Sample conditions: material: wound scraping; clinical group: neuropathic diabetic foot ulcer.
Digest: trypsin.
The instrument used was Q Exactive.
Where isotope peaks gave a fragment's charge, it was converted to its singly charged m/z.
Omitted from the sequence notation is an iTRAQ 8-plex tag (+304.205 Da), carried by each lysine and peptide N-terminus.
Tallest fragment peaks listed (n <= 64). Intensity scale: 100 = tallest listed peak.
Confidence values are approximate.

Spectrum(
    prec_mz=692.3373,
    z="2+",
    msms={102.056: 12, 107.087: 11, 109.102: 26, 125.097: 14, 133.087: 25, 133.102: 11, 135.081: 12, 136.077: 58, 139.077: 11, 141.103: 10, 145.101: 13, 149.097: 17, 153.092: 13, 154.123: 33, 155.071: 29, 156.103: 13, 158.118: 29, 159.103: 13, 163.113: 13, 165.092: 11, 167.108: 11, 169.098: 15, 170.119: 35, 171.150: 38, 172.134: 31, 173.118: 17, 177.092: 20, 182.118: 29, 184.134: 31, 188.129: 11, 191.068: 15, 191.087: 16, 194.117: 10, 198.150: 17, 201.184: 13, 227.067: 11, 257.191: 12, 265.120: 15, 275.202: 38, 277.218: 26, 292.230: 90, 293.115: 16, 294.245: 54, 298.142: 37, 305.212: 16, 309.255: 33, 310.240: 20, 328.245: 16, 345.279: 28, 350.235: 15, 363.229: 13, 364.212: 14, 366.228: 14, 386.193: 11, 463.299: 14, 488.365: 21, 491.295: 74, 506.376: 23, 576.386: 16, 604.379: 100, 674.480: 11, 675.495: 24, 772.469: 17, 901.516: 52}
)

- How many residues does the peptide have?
  9 amino acid residues.

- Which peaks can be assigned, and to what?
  [(191.068, "y(2)"), (491.295, "b(1)"), (604.379, "b(2)"), (772.469, "b(4)"), (901.516, "b(5)"), (463.299, "a(1)"), (576.386, "a(2)"), (298.142, "internal PAE"), (102.056, "immonium E"), (136.077, "immonium Y"), (305.212, "intact tag")]

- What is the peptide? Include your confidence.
  WLPAEYEDG
Estimated confidence: almost certain

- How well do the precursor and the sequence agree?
  Referenced to the computed m/z of 692.3403, the error is -4.4 ppm.

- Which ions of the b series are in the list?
  b1, b2, b4 and b5.